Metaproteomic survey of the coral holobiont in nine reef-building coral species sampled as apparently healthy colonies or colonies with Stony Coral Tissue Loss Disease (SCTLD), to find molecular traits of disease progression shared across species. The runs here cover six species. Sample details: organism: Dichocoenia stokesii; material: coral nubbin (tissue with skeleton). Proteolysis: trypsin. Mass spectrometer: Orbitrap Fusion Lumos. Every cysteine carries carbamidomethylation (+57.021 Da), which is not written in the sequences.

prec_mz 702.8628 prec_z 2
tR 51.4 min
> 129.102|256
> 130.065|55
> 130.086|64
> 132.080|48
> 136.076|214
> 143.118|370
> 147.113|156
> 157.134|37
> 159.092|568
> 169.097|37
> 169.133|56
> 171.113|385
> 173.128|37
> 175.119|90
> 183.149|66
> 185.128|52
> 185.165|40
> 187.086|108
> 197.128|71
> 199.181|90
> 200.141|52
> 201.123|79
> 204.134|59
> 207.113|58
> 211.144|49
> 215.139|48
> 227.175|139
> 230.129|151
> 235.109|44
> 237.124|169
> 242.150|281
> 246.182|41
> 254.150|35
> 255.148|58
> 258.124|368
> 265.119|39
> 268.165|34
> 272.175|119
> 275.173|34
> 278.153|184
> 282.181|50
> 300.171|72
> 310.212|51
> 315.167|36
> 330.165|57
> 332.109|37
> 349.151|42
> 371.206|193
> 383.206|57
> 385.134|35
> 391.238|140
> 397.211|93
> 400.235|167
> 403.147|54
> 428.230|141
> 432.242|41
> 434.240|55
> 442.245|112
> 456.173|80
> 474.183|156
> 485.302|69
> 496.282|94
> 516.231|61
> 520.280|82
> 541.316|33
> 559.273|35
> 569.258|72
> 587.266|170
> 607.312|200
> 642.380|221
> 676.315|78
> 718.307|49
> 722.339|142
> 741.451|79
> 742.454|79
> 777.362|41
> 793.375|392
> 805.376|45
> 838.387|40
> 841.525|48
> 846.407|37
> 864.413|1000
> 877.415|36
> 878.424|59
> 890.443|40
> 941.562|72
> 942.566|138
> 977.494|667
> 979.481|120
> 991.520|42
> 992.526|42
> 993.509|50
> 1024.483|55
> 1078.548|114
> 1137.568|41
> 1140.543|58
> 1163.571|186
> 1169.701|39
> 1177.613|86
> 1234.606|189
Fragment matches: none made
Sequence: no confident match
Observed mass: 1403.711 Da